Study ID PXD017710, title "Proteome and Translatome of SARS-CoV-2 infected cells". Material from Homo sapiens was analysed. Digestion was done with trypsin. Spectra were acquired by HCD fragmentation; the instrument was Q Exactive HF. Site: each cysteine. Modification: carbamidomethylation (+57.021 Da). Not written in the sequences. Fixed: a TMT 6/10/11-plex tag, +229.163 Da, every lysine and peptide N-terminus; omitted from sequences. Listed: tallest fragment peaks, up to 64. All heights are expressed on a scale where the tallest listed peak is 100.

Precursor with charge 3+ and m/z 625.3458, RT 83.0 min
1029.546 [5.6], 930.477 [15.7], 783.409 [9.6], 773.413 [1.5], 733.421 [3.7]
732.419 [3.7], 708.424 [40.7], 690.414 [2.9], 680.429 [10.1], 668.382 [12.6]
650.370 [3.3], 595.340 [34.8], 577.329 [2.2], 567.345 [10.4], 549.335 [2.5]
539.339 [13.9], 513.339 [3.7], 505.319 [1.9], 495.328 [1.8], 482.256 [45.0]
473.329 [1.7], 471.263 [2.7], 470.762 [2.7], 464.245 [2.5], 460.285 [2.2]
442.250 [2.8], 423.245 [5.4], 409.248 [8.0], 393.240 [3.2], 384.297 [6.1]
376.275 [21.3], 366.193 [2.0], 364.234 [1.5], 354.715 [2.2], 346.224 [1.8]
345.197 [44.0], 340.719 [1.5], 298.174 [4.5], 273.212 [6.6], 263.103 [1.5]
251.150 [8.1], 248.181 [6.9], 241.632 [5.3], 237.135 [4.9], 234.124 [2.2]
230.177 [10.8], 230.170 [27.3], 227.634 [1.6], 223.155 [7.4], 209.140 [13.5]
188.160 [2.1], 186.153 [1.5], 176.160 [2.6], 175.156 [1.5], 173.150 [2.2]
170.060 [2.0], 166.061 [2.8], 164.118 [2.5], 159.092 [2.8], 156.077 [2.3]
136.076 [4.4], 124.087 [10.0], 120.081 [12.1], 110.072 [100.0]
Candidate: N[Deamidated]HLLHVFDEYK (almost certain, 99%)
Elemental formula: C82[13C]8H134N18[15N]2O23; Matched intensity: 81%; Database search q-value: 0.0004; Protein match: Annexin A4 (ANXA4, P09525); Position in protein: 203-213; Species: Homo sapiens; Measured neutral mass: 1873.016 Da
Ions assigned: imm(H) at 110.07, imm(F) at 120.08, imm(Y) at 136.08, HV-CO internal at 209.14, HL-CO internal at 223.16, whole tag at 230.17, HV internal at 237.14, b2++ at 241.63, HL internal at 251.15, FD internal at 263.10, b3++ at 298.17, b1+ at 345.20, b4++ at 354.72, HLL internal at 364.23, y1+ at 376.28, b5++ at 423.25, b2-H2O+ at 464.25, b2+ at 482.26, y2+ at 539.34, a3+ at 567.35, b3-H2O+ at 577.33, b3+ at 595.34, y3-H2O+ at 650.37, y3+ at 668.38, a4+ at 680.43, b4-H2O+ at 690.41, b4+ at 708.42, y4+ at 783.41, y5+ at 930.48, y6+ at 1029.55